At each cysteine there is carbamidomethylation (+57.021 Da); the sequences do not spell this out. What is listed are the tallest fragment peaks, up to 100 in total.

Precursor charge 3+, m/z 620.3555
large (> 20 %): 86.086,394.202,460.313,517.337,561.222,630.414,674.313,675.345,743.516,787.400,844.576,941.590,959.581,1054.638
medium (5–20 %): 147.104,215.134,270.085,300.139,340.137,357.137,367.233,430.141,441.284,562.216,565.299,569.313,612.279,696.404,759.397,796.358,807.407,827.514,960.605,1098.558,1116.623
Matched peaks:
460.313 → y(4)
517.337 → y(5) +G
630.414 → y(6) +L
743.516 → y(7) +L
959.581 → y(9) +DT
674.313 → b(6)
787.400 → b(7) +L
827.514 → y(8)-NH3
1054.638 → y(10)-H2O
430.141 → b(4)-H2O
1098.558 → b(10)-H2O
Sequences that fit:
* CTADILLLDTLLGTLVK | 90%
Modifications: only the fixed ones | Molecular formula: C83H147N19O26S | Calculated mass: 1858.0485 Da | Error: -2.1 ppm | Intensity explained: 48% | Bonds covered: 7 of 16 | Protein: E3 ubiquitin-protein ligase UBR5 (UBR5, O95071) | Position in protein: 1391-1407 | Observed mass: 1858.045 Da | Order not shown by the fragments: C1-L6, D9-T10, T14-K17

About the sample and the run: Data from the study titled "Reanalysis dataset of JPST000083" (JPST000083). In terms of species, the sample is from Homo sapiens. Deep proteome profiling of a human induced pluripotent stem cell line by single-shot LC-MS/MS on a two-meter monolithic silica C18 capillary column without prefractionation. there are no experimental groups. The sample: strain: 414C2 induced pluripotent stem cell line; material: cells. Proteins were digested with trypsin. Instrument used: TripleTOF 5600.